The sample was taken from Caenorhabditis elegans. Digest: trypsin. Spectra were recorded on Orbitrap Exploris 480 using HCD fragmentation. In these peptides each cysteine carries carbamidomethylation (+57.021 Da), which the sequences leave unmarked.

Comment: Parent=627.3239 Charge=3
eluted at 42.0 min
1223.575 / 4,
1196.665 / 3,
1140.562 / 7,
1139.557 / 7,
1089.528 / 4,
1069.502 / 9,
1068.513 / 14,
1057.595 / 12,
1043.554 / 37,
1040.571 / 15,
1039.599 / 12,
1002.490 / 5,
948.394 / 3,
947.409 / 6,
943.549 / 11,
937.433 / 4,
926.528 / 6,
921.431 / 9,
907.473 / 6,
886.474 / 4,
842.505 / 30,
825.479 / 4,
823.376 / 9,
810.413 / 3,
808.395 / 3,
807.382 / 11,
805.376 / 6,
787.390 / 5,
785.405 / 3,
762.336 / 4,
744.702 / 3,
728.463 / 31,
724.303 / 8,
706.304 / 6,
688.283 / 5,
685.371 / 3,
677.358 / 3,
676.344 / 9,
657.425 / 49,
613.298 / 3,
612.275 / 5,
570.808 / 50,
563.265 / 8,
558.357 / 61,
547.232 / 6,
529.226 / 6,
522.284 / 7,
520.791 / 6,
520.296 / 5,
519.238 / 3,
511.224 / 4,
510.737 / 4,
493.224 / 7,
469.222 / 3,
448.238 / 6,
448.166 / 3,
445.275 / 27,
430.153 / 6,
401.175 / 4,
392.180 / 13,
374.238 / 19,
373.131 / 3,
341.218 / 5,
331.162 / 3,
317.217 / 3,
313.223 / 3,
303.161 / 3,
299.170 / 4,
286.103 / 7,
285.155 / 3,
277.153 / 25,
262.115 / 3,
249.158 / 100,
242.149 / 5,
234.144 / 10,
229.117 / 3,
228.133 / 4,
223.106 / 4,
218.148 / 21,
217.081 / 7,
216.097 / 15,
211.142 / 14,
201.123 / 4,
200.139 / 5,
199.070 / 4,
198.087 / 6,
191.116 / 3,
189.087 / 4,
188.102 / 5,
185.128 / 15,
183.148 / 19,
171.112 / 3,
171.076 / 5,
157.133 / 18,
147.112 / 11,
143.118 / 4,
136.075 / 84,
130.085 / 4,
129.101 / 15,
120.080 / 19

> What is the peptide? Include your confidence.
YIDTSSGVNTNAVLAGVAK 90%

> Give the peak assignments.
129.101	y1-18
130.085	y1-17
136.075	Imm-Y
143.118	internal AV-28
147.112	y1
157.133	internal LA-28
171.076	internal TS-18
171.112	internal AV
185.128	internal LA
188.102	internal NT-28
189.087	internal TS
198.087	internal NT-18
199.070	internal DT-18
200.139	y2-18
201.123	y2-17
216.097	internal NT
217.081	internal DT
218.148	y2
228.133	internal AGV
229.117	internal ID
242.149	internal LAG
249.158	a2
277.153	b2
285.155	internal NAV
299.170	internal AGVA
317.217	y3
331.162	internal SSGV
341.218	internal VLAG
374.238	y4
392.180	b3
401.175	internal NTNA
445.275	y5
493.224	b4
520.296	y11-18^2+
520.791	y11-17^2+
558.357	y6
657.425	y7
685.371	y15-18^2+
706.304	b7-18
728.463	y8
805.376	b8-18
823.376	b8
825.479	y9-17
842.505	y9
926.528	y10-17
943.549	y10
1040.571	y11-17
1057.595	y11
1196.665	y13-17

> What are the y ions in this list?
y1, y2, y3, y4, y5, y6, y7, y8, y9, y10 and y11.